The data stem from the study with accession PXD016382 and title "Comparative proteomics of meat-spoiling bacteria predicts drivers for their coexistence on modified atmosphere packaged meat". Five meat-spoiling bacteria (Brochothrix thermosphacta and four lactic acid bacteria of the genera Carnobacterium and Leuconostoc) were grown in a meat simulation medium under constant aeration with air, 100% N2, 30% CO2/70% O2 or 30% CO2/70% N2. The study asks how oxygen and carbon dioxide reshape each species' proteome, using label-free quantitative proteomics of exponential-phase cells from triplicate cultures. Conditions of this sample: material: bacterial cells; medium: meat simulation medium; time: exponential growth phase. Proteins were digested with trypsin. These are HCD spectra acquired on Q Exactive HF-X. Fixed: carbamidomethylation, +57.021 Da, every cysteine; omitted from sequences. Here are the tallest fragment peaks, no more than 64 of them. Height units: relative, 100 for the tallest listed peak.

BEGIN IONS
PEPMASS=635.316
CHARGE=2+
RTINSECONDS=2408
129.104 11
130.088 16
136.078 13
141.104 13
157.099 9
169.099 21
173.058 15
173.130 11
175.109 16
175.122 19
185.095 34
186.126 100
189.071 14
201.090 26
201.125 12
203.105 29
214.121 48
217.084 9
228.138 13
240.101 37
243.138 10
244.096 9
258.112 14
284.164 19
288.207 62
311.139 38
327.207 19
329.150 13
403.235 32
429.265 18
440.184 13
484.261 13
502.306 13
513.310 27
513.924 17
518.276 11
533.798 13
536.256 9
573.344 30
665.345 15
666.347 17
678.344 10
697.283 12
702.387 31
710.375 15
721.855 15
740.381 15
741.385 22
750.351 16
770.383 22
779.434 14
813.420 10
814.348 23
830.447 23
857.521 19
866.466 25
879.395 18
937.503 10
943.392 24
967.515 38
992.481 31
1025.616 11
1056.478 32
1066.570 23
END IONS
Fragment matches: 175.12 y1 | 288.21 y2 | 403.24 y3 | 502.31 y4 | 573.34 y5 | 702.39 y6 | 830.45 y7 | 240.10 b2 | 311.14 b3 | 440.18 b4 | 697.28 b6 | 813.42 y7-NH3 | 329.15 int(QAE)
Peptide call: [-17.0265]-QQAEQEAVDIR 99%
Modifications: cyclisation to pyroglutamate on the N-terminus
Calculated mass: 1268.5997 Da
Explained intensity: 25%
Backbone bonds with an ion: 9 of 10
Protein: Translation initiation factor IF-2 (infB, A0AAW9JZQ6)
Protein's organism: Carnobacterium maltaromaticum
Neutral mass: 1268.617 Da
Likely interfering peptide: NVLEYDDVM[+15.9949]R (2+), giving 214.12 b2 | 327.21 b3 | 536.26 y4 | 814.35 y6 | 943.39 y7 | 1056.48 y8